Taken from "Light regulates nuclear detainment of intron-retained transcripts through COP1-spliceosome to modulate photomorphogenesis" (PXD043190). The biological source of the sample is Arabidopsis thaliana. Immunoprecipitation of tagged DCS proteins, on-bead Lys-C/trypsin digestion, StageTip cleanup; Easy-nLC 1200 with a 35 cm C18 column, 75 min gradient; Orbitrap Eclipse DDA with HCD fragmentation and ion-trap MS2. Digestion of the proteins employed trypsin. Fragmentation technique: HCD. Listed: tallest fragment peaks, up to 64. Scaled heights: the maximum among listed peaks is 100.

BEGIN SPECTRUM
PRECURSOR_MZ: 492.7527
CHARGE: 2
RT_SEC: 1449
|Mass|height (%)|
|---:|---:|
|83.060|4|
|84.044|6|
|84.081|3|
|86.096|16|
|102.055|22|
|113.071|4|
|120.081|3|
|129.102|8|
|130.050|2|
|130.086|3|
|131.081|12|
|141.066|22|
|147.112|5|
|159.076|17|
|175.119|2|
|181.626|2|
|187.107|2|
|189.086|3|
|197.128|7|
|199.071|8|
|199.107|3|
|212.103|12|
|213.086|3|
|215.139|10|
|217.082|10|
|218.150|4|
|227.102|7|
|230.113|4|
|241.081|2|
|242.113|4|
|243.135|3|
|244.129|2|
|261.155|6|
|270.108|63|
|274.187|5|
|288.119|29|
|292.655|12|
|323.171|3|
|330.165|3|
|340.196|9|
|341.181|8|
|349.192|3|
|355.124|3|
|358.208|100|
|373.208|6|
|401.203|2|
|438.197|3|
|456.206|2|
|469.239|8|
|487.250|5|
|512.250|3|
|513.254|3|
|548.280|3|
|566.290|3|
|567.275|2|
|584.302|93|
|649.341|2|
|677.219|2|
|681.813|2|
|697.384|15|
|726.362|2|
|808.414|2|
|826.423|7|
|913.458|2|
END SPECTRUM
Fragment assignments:
imm E-H2O	84.044
imm K-NH3	84.081
imm L/I	86.096
imm E	102.055
y1-H2O+	129.102
y1-NH3+	130.086
a2+	131.081
b2-H2O+	141.066
y1+	147.112
b2+	159.076
internal-SE-CO	189.086
internal-SE-H2O	199.071
internal-PE-CO	199.107
internal-PN	212.103
internal-EI-CO	215.139
internal-SE	217.082
internal-PE	227.102
internal-EI	243.135
y4++	244.129
y2+	261.155
b3-H2O+	270.108
b3+	288.119
y5++	292.655
internal-SEI	330.165
y3-H2O+	340.196
y3-NH3+	341.181
y3+	358.208
a4+	373.208
b4+	401.203
internal-PEPN	438.197
y4-H2O+	469.239
y4+	487.250
y5-H2O+	566.290
y5-NH3+	567.275
y5+	584.302
y6+	697.384
y7-H2O+	808.414
y7+	826.423
y8+	913.458
ID: ASEIPEPNK
Estimated probability: 99%
Alternative assignments: n/a
Calculated monoisotopic mass: 983.4924 Da | Precursor error: -1.6 ppm | Bonds covered: 8 of 8 | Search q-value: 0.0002